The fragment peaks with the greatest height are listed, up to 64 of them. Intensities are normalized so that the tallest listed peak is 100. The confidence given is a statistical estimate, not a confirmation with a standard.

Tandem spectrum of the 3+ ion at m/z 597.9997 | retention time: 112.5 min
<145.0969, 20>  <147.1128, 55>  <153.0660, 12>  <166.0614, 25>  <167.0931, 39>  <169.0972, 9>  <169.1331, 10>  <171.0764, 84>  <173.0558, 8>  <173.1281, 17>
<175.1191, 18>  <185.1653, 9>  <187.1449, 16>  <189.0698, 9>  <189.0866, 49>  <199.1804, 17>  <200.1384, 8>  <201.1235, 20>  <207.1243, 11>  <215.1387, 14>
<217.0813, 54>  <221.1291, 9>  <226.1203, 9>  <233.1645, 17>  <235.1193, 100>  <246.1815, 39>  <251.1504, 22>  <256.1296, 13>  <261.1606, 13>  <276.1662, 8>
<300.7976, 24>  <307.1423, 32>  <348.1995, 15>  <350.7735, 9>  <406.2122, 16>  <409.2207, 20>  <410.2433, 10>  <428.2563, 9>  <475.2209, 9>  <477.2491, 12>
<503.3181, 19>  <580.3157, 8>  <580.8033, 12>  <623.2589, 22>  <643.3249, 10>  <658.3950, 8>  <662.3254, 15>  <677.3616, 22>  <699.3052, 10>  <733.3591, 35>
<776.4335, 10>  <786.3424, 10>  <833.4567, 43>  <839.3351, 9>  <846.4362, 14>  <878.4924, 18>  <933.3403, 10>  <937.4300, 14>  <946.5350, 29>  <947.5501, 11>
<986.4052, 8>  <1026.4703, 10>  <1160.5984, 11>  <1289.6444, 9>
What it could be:
* SK(+57.02)FGANAILGVSLAVC(+57.02)K, 0.45
* (+57.02)-SKFGANAILGVSLAVC(+57.02)K, 0.25
* none of these, 0.30
Too few site-determining ions to place the modification firmly.
Neutral mass: 1790.977 Da
Peaks accounted for for the first candidate: 147.1128 (y1) | 256.1296 (b2-NH3) | 307.1423 (y2) | 406.2122 (y3) | 477.2491 (b4) | 662.3254 (b6) | 677.3616 (y6) | 733.3591 (b7) | 776.4335 (y7) | 833.4567 (y8) | 846.4362 (b8) | 946.5350 (y9)

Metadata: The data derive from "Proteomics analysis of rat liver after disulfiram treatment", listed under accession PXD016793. The sample was taken from Rattus norvegicus. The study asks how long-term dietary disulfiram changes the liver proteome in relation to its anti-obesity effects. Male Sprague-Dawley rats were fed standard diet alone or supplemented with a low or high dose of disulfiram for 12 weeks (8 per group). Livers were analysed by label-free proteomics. Conditions of this sample: strain: Sprague-Dawley; material: liver; treatment: none (standard diet alone); dose: 0 mg/kg body weight; medium: standard diet; time: 12 weeks. The digesting enzyme was trypsin. For these measurements the instrument was Q Exactive and fragmentation was done by HCD.